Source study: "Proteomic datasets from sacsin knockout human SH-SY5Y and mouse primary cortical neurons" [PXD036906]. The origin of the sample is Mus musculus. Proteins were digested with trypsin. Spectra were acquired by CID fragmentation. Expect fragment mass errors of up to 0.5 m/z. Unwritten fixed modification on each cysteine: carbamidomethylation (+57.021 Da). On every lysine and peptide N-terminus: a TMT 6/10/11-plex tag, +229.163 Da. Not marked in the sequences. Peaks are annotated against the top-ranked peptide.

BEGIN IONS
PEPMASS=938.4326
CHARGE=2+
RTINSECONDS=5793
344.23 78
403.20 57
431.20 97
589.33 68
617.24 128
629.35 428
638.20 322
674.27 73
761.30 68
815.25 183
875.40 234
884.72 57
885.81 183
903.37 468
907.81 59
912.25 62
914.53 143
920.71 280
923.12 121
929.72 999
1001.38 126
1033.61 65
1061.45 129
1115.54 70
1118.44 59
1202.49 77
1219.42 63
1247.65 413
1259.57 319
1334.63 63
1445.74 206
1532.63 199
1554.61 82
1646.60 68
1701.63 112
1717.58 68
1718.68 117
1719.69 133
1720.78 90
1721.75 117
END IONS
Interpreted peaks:
| m/z | ion |
|---|---|
| 929.72 | precursor-H2O 2+ |
| 629.35 | y5 |
| 1247.65 | b9 |
| 1259.57 | y11 |
| 875.40 | b6 |
| 1445.74 | y12 |
| 1532.63 | y13 |
| 815.25 | y7 |
| 1061.45 | b7 |
| 617.24 | b3 |
| 1001.38 | y8 |
| 1701.63 | b13 |
| 431.20 | b2 |
| 1554.61 | b12 |
| 344.23 | b1 |
| 1202.49 | y10 |
| 674.27 | b4 |
| 1115.54 | y9 |
| 761.30 | b5 |
| 589.33 | a3 |
| 1033.61 | a7 |
| 1219.42 | a9 |
| 1334.63 | b10 |
| 1118.44 | b8 |
| 403.20 | a2 |
Leading candidate: NSWGSNWGESGYFR - 99%
Monoisotopic mass: 1874.8539 Da; Share of listed intensity explained: 66%; Cleavages seen: 12 of 13; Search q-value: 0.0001; Stretches of unproven order: G11-Y12